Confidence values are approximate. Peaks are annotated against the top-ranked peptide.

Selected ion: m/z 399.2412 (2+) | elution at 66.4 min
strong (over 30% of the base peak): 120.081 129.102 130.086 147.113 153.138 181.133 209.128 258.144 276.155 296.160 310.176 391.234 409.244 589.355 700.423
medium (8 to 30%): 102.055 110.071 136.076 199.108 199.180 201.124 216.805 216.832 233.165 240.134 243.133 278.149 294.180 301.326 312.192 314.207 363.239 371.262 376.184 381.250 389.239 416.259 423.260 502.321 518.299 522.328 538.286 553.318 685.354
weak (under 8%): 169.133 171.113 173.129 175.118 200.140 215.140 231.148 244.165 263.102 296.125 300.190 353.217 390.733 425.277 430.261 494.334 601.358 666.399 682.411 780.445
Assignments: y1 147.11 | y3 389.24 | y4 502.32 | b3 296.16 | b4 409.24 | b5 538.29 | y1-18 129.10 | y1-17 130.09 | b3-18 278.15 | b4-18 391.23 | a4 381.25 | immonium E 102.06
Matches:
  [Gln->pyro-Glu]-QLAIELK [highly likely]
Chemical formula: C37H64N8O11 | Calculated monoisotopic mass: 796.4695 Da | Precursor error: -2.0 ppm | Matched intensity: 38% | Backbone bonds with an ion: 4 of 6 | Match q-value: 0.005 | Taxon: Mus musculus | Neutral mass: 796.468 Da

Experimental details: Sample origin: Mus musculus. Conditions of this sample: strain: C57BL/10J; extract: SDS lysate, MED FASP LysC and trypsin digest. Digestion: trypsin. The spectra come from Q Exactive HF, and fragmentation was by HCD.